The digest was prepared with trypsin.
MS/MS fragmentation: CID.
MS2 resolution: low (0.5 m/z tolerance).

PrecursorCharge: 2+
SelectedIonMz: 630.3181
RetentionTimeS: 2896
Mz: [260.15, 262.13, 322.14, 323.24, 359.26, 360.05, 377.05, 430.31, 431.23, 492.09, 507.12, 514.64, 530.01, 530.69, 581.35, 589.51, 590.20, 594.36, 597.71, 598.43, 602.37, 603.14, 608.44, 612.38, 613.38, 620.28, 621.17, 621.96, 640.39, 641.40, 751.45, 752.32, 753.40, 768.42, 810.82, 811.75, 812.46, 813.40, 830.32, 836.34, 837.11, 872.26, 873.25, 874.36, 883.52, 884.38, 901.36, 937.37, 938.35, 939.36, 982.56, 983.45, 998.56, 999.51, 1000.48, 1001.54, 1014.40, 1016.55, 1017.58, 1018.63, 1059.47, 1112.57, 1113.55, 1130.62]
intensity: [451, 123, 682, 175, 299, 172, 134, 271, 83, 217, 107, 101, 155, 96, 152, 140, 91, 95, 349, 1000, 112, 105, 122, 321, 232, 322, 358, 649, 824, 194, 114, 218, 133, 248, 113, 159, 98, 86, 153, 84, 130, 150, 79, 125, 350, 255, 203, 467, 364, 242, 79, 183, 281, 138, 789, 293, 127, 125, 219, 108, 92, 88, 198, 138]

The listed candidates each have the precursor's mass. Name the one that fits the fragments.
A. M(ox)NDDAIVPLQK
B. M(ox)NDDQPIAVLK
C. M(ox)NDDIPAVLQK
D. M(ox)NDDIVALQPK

M(ox)NDDQPIAVLK (B).

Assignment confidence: almost certain, 99%
Identified fragments:
y2	260.15
b2	262.13
y3	359.26
b3	377.05
y4	430.31
y4 isotope	431.23
b4	492.09
b5	620.28
parent-H2O²⁺	621.17
y6	640.39
y6 isotope	641.40
y7-NH3	751.45
y7	768.42
b7	830.32
y8	883.52
b8	901.36
b9-H2O	982.56
b9-NH3	983.45
y9	998.56
y9 isotope	999.51
b9	1000.48
b9 isotope	1001.54
y10	1112.57
b10	1113.55